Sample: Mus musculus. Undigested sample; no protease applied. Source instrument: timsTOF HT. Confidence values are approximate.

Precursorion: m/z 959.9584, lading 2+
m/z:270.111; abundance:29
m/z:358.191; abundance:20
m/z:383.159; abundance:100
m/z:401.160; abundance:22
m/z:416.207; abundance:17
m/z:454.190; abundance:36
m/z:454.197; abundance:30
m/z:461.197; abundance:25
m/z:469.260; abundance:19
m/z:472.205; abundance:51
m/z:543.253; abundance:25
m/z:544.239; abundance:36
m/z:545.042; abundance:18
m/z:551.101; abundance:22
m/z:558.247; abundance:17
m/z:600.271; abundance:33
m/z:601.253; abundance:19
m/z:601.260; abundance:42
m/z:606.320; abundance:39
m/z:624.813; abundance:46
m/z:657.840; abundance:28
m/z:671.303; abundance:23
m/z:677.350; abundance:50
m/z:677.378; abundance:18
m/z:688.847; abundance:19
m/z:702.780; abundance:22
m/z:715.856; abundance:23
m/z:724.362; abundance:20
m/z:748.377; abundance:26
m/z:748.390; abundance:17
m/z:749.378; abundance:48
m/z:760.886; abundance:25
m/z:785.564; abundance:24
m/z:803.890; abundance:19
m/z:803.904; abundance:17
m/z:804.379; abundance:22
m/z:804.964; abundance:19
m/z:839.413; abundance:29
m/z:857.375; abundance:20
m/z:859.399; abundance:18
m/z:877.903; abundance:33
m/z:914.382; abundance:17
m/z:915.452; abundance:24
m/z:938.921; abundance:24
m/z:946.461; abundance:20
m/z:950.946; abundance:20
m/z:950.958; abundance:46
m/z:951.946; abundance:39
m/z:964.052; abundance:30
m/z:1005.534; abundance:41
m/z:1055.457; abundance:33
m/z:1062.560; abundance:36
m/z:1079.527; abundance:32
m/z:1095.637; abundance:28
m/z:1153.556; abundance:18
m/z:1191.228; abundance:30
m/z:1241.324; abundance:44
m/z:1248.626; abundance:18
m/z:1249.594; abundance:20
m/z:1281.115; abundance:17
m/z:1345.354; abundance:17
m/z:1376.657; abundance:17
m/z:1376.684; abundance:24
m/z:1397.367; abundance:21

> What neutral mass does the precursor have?
It comes to 1917.902 Da, via (m/z − 1.00728) × 2.

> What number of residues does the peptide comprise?
Length: 20 residues.

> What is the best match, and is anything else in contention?
1) [+42.0106]-AEASAAGADAGSAVAAHRFF (confidence 99%)

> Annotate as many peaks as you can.
y3 = 469.260, y4 = 606.320, y5 = 677.350, y6 = 748.390, y9 = 1005.534, y10 = 1062.560, y12 = 1248.626, y12++ = 624.813, y14 = 1376.657, y14++ = 688.847, y15++ = 724.362, b4 = 401.160, b5 = 472.205, b6 = 543.253, b7 = 600.271, b8 = 671.303, b10 = 857.375, b11 = 914.382, b18++ = 803.890, y15-NH3++ = 715.856, b4-H2O = 383.159, b5-H2O = 454.190, parent-H2O++ = 950.946